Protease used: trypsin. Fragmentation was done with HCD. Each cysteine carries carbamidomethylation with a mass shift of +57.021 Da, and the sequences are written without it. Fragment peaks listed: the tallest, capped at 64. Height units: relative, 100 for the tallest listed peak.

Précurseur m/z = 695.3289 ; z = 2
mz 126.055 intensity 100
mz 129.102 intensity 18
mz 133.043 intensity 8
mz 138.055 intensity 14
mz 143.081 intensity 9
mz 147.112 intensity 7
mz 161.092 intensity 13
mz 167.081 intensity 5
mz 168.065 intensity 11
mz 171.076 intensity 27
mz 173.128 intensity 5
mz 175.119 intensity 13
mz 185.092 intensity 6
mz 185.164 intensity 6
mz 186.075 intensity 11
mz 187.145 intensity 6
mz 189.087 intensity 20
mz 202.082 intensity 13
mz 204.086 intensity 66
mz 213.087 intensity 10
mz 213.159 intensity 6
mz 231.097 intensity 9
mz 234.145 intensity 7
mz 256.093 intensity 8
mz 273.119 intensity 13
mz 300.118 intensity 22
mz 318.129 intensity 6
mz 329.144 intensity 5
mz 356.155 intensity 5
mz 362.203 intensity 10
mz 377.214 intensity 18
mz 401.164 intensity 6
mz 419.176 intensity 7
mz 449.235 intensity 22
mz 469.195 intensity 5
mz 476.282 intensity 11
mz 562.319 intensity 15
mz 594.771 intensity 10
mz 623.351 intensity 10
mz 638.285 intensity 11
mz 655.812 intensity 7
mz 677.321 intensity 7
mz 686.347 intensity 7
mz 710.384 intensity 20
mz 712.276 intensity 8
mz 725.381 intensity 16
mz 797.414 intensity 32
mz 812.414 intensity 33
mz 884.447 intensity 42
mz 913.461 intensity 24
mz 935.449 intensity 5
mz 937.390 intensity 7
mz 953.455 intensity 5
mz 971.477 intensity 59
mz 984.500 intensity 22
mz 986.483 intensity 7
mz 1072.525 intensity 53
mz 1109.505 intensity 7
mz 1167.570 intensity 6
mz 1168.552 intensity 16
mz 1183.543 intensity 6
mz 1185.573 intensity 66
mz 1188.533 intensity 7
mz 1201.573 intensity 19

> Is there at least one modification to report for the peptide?
Negative.

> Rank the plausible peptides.
STETSSSSFVTTR, probability 99%

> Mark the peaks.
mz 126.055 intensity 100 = unknown
mz 129.102 intensity 18 = unknown
mz 133.043 intensity 8 = unknown
mz 138.055 intensity 14 = unknown
mz 143.081 intensity 9 = unknown
mz 147.112 intensity 7 = unknown
mz 161.092 intensity 13 = a2
mz 167.081 intensity 5 = unknown
mz 168.065 intensity 11 = unknown
mz 171.076 intensity 27 = b2-H2O
mz 173.128 intensity 5 = unknown
mz 175.119 intensity 13 = y1
mz 185.092 intensity 6 = unknown
mz 185.164 intensity 6 = unknown
mz 186.075 intensity 11 = unknown
mz 187.145 intensity 6 = unknown
mz 189.087 intensity 20 = b2
mz 202.082 intensity 13 = unknown
mz 204.086 intensity 66 = unknown
mz 213.087 intensity 10 = unknown
mz 213.159 intensity 6 = unknown
mz 231.097 intensity 9 = unknown
mz 234.145 intensity 7 = unknown
mz 256.093 intensity 8 = unknown
mz 273.119 intensity 13 = unknown
mz 300.118 intensity 22 = b3-H2O
mz 318.129 intensity 6 = b3
mz 329.144 intensity 5 = unknown
mz 356.155 intensity 5 = unknown
mz 362.203 intensity 10 = unknown
mz 377.214 intensity 18 = y3
mz 401.164 intensity 6 = b4-H2O
mz 419.176 intensity 7 = b4
mz 449.235 intensity 22 = int(FVTT)
mz 469.195 intensity 5 = unknown
mz 476.282 intensity 11 = y4
mz 562.319 intensity 15 = unknown
mz 594.771 intensity 10 = unknown
mz 623.351 intensity 10 = y5
mz 638.285 intensity 11 = unknown
mz 655.812 intensity 7 = unknown
mz 677.321 intensity 7 = unknown
mz 686.347 intensity 7 = unknown
mz 710.384 intensity 20 = y6
mz 712.276 intensity 8 = unknown
mz 725.381 intensity 16 = unknown
mz 797.414 intensity 32 = y7
mz 812.414 intensity 33 = unknown
mz 884.447 intensity 42 = y8
mz 913.461 intensity 24 = unknown
mz 935.449 intensity 5 = unknown
mz 937.390 intensity 7 = unknown
mz 953.455 intensity 5 = unknown
mz 971.477 intensity 59 = y9
mz 984.500 intensity 22 = unknown
mz 986.483 intensity 7 = unknown
mz 1072.525 intensity 53 = y10
mz 1109.505 intensity 7 = unknown
mz 1167.570 intensity 6 = unknown
mz 1168.552 intensity 16 = unknown
mz 1183.543 intensity 6 = unknown
mz 1185.573 intensity 66 = unknown
mz 1188.533 intensity 7 = unknown
mz 1201.573 intensity 19 = y11

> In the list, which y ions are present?
y1, y3, y4, y5, y6, y7, y8, y9, y10 and y11.

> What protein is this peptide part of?
Lethal(2) giant larvae protein-like 1 (Llgl1, A0A2B4RN89), residues 1099 to 1111.

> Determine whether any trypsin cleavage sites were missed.
No missed sites.

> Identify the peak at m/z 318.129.
What appears at m/z 318.129 is b3, namely the first 3 residues (STE), charge 1+.